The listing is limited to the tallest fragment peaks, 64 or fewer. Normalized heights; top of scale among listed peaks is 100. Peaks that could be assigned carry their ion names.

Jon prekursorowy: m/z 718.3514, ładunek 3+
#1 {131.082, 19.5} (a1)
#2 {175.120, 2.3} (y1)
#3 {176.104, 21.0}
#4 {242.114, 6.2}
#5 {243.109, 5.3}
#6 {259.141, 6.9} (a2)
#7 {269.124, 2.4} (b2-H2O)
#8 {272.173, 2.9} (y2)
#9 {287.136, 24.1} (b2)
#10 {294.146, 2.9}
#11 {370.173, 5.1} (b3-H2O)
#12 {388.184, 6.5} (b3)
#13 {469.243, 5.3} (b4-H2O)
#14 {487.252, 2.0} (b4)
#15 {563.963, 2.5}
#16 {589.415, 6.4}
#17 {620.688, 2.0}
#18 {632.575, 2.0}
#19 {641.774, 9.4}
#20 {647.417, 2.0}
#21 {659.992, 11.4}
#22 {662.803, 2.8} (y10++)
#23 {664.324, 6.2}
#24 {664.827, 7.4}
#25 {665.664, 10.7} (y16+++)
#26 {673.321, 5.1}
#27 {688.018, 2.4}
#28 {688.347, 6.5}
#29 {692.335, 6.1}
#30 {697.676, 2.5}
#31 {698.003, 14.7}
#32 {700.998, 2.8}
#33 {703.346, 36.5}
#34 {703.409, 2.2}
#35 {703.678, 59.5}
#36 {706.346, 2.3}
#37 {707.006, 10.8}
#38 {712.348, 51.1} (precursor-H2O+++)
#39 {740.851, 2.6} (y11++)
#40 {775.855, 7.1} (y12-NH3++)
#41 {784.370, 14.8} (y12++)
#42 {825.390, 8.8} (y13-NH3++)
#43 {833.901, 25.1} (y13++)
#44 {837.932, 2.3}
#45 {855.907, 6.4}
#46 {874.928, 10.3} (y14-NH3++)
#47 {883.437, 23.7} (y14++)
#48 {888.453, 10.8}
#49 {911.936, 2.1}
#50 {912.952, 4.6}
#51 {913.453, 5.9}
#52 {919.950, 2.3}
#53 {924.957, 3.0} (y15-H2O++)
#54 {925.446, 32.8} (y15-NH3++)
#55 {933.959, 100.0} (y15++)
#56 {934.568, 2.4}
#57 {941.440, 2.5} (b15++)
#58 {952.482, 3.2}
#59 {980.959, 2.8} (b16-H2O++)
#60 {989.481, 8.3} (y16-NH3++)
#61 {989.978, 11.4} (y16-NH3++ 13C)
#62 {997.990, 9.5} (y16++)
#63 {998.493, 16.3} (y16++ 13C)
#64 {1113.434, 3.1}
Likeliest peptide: (cam)-TQTVVSRPC(cam)QTSC(cam)YRPR
Estimated confidence: 80%
Observed mass: 2152.032 Da

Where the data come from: Enzymatic digestion was performed using trypsin. How were the spectra acquired? On Orbitrap Fusion Lumos, using HCD.